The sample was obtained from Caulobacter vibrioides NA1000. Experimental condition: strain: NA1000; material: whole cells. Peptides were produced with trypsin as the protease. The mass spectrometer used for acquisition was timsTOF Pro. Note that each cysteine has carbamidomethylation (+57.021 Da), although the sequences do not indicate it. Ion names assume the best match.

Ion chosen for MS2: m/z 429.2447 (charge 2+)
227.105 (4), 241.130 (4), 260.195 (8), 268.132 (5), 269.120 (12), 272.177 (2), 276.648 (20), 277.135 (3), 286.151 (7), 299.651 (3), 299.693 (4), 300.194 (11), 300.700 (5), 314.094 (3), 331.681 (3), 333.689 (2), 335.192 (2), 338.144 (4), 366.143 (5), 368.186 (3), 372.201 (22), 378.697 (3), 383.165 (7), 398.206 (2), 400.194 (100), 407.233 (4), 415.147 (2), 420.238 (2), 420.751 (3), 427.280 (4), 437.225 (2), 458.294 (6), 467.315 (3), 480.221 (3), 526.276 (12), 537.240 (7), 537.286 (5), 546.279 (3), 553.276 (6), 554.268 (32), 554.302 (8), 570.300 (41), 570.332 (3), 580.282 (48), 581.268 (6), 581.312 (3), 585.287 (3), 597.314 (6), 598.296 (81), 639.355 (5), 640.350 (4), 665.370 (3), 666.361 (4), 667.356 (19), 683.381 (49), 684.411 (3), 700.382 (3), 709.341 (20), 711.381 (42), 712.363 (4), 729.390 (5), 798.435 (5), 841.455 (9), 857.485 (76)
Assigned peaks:
- b3, 400.194
- b5, 598.296
- prec, 857.485
- y6-H2O, 683.381
- b5-H2O, 580.282
- b6, 711.381
- a5, 570.300
- a3, 372.201
- b2-NH3, 269.120
- y2, 260.195
- b3-NH3, 383.165
- b2, 286.151
- b5-NH3, 581.268
- y4, 458.294
- b5 2+, 299.651
- b4-NH3, 480.221
- prec-H2O 2+, 420.238
Proposed sequence: RENPTIK (moderate)
Measured neutral mass: 856.475 Da